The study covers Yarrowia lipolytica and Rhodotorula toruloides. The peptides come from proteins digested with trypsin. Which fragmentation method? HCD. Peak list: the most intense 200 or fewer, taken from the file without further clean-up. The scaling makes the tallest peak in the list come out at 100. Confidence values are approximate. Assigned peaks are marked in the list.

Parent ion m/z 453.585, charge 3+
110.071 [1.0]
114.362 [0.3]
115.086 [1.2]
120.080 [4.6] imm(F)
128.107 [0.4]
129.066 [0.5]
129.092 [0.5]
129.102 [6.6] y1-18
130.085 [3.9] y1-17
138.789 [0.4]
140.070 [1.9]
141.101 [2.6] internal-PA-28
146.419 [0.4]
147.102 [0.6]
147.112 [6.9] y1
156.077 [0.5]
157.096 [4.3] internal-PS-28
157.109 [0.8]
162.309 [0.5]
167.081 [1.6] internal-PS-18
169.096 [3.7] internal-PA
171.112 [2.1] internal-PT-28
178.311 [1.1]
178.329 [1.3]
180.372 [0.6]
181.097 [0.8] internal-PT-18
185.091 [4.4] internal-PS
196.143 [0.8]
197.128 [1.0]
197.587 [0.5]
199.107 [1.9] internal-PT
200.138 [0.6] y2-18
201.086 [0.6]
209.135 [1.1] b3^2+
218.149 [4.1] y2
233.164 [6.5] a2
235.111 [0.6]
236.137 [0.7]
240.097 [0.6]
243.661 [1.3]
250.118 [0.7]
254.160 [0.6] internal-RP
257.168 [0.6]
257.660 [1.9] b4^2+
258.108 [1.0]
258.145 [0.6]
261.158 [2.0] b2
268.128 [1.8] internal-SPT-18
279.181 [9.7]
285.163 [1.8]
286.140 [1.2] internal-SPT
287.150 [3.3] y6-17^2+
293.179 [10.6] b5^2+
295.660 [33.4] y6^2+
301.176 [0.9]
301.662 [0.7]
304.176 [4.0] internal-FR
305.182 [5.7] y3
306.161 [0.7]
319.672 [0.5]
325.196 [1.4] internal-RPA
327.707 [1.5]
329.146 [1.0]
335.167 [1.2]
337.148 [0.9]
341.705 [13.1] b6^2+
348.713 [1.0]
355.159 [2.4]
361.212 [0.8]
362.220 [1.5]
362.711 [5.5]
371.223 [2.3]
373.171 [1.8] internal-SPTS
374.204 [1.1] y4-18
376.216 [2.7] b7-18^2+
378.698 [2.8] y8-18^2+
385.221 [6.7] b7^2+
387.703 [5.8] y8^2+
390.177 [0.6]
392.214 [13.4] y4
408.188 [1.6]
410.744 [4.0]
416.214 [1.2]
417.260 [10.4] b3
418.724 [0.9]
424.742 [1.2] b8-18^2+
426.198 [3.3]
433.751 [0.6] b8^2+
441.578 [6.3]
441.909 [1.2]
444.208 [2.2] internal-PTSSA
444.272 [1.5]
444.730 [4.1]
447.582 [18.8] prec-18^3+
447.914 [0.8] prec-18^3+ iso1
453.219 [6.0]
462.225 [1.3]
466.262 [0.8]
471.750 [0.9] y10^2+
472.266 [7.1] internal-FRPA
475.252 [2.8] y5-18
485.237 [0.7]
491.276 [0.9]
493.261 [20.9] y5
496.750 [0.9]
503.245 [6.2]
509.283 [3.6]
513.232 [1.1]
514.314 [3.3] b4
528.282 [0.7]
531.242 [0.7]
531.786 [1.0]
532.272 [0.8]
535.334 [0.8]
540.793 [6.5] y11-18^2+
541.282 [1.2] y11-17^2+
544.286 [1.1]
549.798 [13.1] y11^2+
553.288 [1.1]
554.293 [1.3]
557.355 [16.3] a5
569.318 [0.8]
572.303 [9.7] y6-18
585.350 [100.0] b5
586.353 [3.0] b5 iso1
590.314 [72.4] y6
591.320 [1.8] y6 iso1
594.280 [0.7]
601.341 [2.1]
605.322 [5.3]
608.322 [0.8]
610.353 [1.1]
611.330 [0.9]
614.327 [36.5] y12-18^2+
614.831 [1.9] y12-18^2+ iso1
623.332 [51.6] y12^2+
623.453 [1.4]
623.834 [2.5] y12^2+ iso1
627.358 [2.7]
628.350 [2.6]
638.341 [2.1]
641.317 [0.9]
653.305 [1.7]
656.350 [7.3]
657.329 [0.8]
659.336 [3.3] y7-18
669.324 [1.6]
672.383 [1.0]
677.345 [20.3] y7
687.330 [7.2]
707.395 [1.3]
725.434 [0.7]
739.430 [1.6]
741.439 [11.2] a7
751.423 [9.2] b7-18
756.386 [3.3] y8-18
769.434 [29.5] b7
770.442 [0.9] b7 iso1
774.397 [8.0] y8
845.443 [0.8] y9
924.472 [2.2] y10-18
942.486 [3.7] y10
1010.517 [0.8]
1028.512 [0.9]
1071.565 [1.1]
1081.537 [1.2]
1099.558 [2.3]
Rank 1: IFRPAPSPTSSAK
P(correct): 99%
Mods: none
Calculated mass: 1357.7354 Da